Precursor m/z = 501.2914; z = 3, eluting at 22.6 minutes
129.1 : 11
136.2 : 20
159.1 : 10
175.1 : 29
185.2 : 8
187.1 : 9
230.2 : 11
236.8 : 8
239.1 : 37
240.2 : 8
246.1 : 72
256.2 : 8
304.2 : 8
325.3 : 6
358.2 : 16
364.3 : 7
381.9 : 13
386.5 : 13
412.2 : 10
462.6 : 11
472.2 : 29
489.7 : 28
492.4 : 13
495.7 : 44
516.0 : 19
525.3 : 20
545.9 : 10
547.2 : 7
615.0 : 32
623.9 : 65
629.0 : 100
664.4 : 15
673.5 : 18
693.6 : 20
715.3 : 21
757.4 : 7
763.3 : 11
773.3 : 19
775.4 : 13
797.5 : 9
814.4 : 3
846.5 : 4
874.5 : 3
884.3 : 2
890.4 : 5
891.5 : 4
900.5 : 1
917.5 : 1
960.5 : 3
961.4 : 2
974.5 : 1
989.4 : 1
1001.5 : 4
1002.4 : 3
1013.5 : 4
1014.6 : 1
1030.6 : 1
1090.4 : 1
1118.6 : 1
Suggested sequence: VRGVLYSVRPEAR
How sure: 99%
Calculated monoisotopic mass: 1500.8525 Da
Residues the ladder does not order: V1-R2, G3-V4, P10-E11
Identified fragments: 136.2: Y immonium, 175.1: y1, 236.8: y4 2+, 239.1: b2-NH3, 246.1: y2, 256.2: b2, 358.2: y3-NH3, 412.2: b4, 472.2: y4, 489.7: y8 2+, 516.0: b9 2+, 525.3: b5, 545.9: y9 2+, 615.0: y11-H2O 2+, 623.9: y11 2+, 629.0: b11 2+, 664.4: b12 2+, 757.4: b7-H2O, 775.4: b7, 814.4: y7, 874.5: b8, 960.5: y8-NH3, 961.4: y8-NH3 M+1, 1013.5: b9-NH3, 1014.6: b9-NH3 M+1, 1030.6: b9

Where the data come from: Digestion was done with trypsin. Spectra were recorded on Orbitrap Fusion using HCD fragmentation. MS2 resolution: low (0.5 m/z tolerance).